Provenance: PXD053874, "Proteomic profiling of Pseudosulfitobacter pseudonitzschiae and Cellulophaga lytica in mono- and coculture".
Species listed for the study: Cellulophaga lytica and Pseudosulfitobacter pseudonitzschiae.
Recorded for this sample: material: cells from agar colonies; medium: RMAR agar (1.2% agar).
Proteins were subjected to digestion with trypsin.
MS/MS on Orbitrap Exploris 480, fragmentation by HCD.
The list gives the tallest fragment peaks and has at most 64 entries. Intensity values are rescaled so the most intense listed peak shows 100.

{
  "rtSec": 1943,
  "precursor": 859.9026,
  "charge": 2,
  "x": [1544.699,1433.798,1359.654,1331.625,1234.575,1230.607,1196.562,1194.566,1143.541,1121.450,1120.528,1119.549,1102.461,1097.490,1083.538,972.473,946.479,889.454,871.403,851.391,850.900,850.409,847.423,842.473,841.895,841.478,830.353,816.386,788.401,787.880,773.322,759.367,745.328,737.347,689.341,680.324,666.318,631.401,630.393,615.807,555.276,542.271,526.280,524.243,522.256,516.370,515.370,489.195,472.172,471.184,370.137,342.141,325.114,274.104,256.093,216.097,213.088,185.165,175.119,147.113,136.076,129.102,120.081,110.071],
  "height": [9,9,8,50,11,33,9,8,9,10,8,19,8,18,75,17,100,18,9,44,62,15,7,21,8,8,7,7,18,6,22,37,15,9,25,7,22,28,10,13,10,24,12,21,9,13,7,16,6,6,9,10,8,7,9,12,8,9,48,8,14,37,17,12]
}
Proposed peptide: SGTNEFHGTVYGFFR
How sure: 99%
PTMs: none
Elemental formula: C79H107N21O23
Bond coverage: 12 of 14
Organism: Cellulophaga lytica
Annotation:
175.119,y1
526.280,y4
689.341,y5
788.401,y6
889.454,y7
946.479,y8
1083.538,y9
542.271,y9^2
1230.607,y10
615.807,y10^2
1359.654,y11
680.324,y11^2
737.347,y12^2
787.880,y13^2
816.386,y14^2
489.195,b5
773.322,b7
830.353,b8
1544.699,b14
342.141,b4-H2O
471.184,b5-H2O
472.172,b5-NH3
745.328,a7
850.900,precursor-H2O^2
851.391,precursor-NH3^2
216.097,int(TN)
110.071,H immonium
120.081,F immonium
136.076,Y immonium